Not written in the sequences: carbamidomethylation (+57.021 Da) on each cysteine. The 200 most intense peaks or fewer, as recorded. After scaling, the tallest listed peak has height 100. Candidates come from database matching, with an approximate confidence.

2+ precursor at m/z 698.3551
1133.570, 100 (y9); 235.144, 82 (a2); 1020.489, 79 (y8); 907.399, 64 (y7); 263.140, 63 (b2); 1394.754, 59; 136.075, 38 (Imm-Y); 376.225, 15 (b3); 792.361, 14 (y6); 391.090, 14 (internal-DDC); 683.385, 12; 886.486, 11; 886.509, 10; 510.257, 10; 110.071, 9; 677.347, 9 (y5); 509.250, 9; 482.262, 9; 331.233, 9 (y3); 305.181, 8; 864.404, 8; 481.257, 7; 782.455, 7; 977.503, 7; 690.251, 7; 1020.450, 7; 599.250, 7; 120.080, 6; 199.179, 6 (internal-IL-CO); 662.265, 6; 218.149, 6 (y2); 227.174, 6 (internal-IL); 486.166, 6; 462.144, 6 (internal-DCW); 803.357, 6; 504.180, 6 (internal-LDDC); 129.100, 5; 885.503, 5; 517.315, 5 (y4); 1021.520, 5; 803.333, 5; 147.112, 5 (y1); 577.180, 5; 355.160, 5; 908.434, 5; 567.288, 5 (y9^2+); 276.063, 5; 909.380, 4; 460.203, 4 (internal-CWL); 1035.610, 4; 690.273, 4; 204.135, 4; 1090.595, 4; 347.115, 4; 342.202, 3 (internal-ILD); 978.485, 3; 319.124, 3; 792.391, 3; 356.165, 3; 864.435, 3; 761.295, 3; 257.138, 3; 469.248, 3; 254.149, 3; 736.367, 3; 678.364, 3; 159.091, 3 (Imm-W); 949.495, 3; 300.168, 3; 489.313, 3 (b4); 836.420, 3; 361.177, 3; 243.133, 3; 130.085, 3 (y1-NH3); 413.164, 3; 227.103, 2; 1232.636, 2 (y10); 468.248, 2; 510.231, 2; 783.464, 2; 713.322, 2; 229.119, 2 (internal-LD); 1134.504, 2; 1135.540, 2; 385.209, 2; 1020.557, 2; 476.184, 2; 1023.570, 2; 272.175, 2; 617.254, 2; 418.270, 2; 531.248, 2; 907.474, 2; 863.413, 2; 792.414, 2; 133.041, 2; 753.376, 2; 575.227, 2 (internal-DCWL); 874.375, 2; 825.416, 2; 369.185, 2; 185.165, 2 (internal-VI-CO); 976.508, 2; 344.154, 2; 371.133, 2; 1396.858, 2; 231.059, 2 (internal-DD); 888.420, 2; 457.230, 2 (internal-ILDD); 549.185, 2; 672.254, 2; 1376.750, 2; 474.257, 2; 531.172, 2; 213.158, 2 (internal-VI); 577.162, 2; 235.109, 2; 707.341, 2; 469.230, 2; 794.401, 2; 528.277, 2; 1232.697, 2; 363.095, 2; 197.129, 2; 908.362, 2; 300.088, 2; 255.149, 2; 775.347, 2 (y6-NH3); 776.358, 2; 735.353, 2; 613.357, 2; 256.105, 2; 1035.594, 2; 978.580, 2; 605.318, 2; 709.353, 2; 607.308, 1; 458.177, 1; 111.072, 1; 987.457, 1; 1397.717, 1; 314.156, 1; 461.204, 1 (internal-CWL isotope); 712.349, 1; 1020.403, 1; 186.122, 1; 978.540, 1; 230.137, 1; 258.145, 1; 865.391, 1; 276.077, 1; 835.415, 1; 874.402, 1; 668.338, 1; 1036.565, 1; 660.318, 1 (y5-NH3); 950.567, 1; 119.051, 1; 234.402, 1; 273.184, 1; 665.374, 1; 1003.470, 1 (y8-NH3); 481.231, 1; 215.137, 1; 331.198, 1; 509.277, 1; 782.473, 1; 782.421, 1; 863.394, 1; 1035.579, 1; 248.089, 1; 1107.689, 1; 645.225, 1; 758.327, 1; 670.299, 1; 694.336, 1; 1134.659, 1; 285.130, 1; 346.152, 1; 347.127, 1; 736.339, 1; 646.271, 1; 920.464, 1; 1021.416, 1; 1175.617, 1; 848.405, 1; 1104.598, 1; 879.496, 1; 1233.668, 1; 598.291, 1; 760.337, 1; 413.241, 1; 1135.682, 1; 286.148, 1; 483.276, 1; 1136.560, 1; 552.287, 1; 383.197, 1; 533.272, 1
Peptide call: YVILDDCWLAK
Reliability: 99%
Competing matches: none close
Chemical formula: C65H98N14O18S; Precursor mass error: +3.7 ppm; Intensity explained: 53%; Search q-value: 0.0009; Residues the ladder does not order: none

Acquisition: Taxon: Schistosoma haematobium. Conditions of this sample: strain: Egyptian strain. Digestion: trypsin. MS used: TripleTOF 5600.